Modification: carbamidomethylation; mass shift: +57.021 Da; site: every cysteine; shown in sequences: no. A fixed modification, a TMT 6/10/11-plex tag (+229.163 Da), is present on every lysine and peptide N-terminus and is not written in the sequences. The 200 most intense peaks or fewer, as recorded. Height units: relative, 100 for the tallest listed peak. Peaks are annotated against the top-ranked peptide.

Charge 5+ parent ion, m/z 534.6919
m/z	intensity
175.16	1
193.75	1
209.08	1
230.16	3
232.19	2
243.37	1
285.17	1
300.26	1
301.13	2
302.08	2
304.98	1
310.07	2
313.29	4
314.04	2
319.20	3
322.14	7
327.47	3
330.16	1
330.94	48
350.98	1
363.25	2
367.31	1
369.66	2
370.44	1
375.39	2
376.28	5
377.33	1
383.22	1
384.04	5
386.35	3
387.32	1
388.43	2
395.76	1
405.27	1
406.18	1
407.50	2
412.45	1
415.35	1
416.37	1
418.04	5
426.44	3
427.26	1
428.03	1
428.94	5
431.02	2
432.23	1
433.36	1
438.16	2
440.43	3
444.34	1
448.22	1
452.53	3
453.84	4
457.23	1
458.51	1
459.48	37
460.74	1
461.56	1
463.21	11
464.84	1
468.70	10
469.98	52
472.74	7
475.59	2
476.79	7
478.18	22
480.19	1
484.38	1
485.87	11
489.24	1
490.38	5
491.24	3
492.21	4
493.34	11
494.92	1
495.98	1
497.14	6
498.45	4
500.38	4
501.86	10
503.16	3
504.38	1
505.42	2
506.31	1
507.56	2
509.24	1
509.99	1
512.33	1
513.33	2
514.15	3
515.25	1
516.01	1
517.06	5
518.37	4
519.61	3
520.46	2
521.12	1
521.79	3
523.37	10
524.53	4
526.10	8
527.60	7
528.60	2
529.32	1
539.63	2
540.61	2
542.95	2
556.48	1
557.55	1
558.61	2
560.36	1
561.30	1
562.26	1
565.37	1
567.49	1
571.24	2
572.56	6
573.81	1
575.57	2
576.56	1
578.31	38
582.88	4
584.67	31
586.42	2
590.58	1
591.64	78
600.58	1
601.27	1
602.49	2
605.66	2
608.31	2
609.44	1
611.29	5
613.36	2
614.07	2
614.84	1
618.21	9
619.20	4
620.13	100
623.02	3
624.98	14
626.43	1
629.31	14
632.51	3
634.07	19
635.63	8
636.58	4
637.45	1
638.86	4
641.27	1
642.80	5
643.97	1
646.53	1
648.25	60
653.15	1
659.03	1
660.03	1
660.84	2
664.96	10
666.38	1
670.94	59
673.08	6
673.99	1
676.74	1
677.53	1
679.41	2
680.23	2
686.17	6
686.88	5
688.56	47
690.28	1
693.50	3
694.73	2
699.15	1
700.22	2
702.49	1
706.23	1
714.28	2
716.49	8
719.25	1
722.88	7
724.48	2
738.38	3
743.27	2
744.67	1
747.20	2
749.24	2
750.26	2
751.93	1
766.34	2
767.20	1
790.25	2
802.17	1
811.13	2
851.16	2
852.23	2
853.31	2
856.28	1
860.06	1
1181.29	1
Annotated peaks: 330.94 [y3++] | 469.98 [y5++] | 584.67 [y7++] | 620.13 [y8++] | 688.56 [y9++] | 459.48 [y9+++] | 386.35 [b1] | 591.64 [b8++] | 648.25 [b9++] | 716.49 [b10++] | 478.18 [b10+++] | 501.86 [b11+++] | 578.31 [b13+++] | 670.94 [b15+++] | 387.32 [b1 13C]
Best hit: RAPVIWDNIHANDYDQKR - fairly confident
PTMs: only the fixed ones
Molecular formula: C113[13C]8H187N33[15N]2O33
Calculated mass: 2668.4240 Da
Mass error: -0.3 ppm
Share of listed intensity explained: 54%
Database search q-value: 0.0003
Source protein: Protein O-GlcNAcase (OGA, O60502)
Protein positions: 273-290
Protein's organism: Homo sapiens
Measured neutral mass: 2668.423 Da

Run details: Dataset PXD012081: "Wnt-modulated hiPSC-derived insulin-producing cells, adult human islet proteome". Material from Homo sapiens was analysed. The sample: run type: fraction series; material: hiPSC-derived pancreatic endocrine cells and adult pancreatic islets (mixed in TMT pool); extract: basic pH reversed-phase peptide fraction. Peptides were generated by digestion with trypsin. Tandem mass spectra were obtained on Orbitrap Fusion by means of CID fragmentation. Fragments were measured at unit resolution, so match them within 0.5 m/z.